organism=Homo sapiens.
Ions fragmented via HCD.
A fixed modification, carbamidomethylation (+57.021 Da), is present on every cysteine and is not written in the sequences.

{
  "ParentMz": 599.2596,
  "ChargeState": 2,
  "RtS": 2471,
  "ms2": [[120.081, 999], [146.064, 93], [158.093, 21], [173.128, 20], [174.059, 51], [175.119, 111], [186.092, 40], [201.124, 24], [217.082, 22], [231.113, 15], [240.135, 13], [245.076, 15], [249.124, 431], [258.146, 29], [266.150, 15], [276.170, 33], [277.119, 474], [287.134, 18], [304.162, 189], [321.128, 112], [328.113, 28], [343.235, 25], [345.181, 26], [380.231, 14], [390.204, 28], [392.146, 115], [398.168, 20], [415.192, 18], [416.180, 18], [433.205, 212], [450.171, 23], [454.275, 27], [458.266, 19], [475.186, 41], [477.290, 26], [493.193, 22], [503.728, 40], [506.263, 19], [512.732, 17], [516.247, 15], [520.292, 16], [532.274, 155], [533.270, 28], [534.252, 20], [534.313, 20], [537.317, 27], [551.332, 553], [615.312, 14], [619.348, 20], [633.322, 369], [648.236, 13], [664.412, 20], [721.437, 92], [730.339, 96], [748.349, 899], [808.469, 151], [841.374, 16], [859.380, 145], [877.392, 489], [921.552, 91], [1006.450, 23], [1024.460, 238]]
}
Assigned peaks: {"y1": 175.119, "y2": 304.162, "y3": 433.205, "y4": 532.274, "y5": 633.322, "y6": 748.349, "y7": 877.392, "y8": 1024.460, "y8²⁺": 512.732, "b1": 174.059, "b2": 321.128, "b3": 450.171, "y1-NH3": 158.093, "y2-NH3": 287.134, "y3-H2O": 415.192, "y3-NH3": 416.180, "y5-H2O": 615.312, "y6-H2O": 730.339, "y7-H2O": 859.380, "y8-H2O": 1006.450, "y8-H2O²⁺": 503.728, "b5-H2O": 648.236, "a1": 146.064, "int. TV-CO": 173.128, "int. TV": 201.124, "int. DT": 217.082, "int. ED": 245.076, "int. FE-CO": 249.124, "int. FE": 277.119, "int. FED": 392.146, "int. FEDT": 493.193, "Imm-F": 120.081}
Plausible peptides:
* (+42.01)-MFEDTVEER, 99%
Modified residues: acetylation on the N-terminus
Theoretical neutral mass: 1196.5020 Da
Precursor mass error: +2.2 ppm
Backbone bonds with an ion: 8 of 8
Protein match: Histone-binding protein RBBP7 (RBBP7, Q16576)
Position in protein: 6-14
Species: Homo sapiens
Order taken from the database: none